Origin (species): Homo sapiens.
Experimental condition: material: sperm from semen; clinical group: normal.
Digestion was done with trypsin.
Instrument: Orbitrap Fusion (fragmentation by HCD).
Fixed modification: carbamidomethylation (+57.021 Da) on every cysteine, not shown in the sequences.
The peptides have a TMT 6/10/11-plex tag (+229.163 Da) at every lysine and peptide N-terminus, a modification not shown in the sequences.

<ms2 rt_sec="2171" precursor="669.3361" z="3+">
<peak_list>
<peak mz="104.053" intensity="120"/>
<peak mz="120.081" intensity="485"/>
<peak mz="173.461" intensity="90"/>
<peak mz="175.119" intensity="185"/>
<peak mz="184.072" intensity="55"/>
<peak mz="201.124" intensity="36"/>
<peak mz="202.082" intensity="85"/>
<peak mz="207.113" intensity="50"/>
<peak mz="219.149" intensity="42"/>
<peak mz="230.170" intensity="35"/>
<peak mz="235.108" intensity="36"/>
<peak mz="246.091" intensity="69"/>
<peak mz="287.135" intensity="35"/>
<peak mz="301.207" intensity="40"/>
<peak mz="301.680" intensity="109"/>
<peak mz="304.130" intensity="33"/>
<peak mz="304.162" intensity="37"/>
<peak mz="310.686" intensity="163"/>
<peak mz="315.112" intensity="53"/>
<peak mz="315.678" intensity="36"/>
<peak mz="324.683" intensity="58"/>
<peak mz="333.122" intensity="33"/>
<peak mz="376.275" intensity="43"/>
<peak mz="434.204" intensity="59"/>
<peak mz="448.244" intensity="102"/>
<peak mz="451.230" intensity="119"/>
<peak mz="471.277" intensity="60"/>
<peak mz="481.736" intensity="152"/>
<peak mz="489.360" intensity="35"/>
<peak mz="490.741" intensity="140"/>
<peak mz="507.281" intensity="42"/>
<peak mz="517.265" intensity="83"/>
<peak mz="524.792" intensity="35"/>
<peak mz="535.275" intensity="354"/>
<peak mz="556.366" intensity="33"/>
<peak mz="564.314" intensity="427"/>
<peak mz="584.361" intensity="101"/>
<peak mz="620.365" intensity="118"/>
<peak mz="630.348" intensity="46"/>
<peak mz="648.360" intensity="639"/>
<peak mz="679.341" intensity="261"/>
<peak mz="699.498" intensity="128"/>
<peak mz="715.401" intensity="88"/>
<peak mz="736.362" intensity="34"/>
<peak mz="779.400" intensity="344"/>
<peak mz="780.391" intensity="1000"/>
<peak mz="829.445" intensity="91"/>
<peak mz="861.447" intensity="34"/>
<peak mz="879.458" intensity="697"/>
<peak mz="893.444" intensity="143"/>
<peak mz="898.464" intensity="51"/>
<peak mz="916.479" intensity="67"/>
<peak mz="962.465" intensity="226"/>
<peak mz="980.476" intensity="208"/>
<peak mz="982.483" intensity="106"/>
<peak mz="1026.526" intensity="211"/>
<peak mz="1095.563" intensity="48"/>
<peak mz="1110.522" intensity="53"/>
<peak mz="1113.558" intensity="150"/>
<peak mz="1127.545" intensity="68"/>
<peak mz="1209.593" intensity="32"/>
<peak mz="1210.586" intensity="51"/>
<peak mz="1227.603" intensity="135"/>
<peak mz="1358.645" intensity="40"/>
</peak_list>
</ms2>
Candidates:
#1 AM(+15.99)SIMNSFVTDIFER [99%]
PTMs: oxidation on M2
Molecular formula: C85[13C]4H141N20[15N]O27S2
Calculated mass: 2004.9852 Da
Mass error: +0.6 ppm
Bonds covered: 14 of 14
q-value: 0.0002
Species: Homo sapiens
Observed mass: 2004.986 Da
Annotation: y1 175.119 | y2 304.162 | y3 451.230 | y4 564.314 | y5 679.341 | y6 780.391 | y7 879.458 | y8 1026.526 | y9 1113.558 | y10 1227.603 | y11 1358.645 | y12++ 736.362 | b1 301.207 | b2 448.244 | b3 535.275 | b4 648.360 | b5 779.400 | b6 893.444 | b7 980.476 | b8 1127.545 | y2-NH3 287.135 | y3-NH3 434.204 | y7-H2O 861.447 | y10-NH3 1210.586 | b3-CH4SO 471.277 | b3-H2O 517.265 | b4-CH4SO 584.361 | b4-H2O 630.348 | b5-CH4SO 715.401 | b6-CH4SO 829.445 | b7-CH4SO 916.479 | b7-H2O 962.465 | b8-NH3 1110.522 | b9-NH3 1209.593 | a3 507.281 | a4 620.365 | int. NS-H2O 184.072 | int. SI 201.124 | int. NS 202.082 | int. SF-CO 207.113 | int. SF 235.108 | int. MN 246.091 | int. MNS-H2O 315.112 | int. MNS 333.122 | Imm-M 104.053 | Imm-F 120.081 | tag ion 230.170